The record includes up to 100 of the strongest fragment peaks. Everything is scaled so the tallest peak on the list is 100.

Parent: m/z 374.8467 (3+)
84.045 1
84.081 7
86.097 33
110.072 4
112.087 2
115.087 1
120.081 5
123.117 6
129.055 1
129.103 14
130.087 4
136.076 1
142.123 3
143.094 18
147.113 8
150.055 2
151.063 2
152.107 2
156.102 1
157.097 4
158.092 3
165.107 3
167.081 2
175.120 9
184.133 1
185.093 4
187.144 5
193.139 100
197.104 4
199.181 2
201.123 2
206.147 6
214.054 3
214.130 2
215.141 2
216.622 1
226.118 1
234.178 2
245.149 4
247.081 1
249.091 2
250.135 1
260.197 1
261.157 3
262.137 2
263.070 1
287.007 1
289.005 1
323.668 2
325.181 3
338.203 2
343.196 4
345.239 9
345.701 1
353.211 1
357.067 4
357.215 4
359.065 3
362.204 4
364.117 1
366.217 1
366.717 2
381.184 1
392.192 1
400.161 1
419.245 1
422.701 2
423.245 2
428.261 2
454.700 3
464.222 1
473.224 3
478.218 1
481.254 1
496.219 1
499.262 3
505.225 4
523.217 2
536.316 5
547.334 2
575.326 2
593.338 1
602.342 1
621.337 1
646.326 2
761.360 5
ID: LTM[+15.9949]DFHTNK
Estimated confidence: 0.99
Mods: oxidation on M3
Chemical formula: C48H75N13O16S
Monoisotopic mass: 1121.5175 Da
Matched intensity: 31%
Organism: Ectocarpus siliculosus
Matched peaks:
86.10: Imm-L/I
129.10: y1-H2O
147.11: y1
84.08: Imm-K-NH3
120.08: Imm-F
761.36: y6
187.14: a2
130.09: y1-NH3
110.07: Imm-H
362.20: y3
505.23: y8++
473.22: y8-CH4SO++
499.26: y4
454.70: y7++
261.16: y2
422.70: y7-CH4SO++
646.33: y5
215.14: b2
323.67: y5++
364.12: TM[+15.9949]D internal
400.16: DFH internal
496.22: y8-H2O++
250.14: y4++
481.25: y4-H2O
381.18: y6++

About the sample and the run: This one is from Ectocarpus siliculosus. Experimental condition: strain: Ec32; material: histones from isolated nuclei; extract: acid-extracted histones, SDS-PAGE gel band, protease digest. Digestion enzyme: trypsin. Instrument and fragmentation method: Q Exactive HF-X, HCD.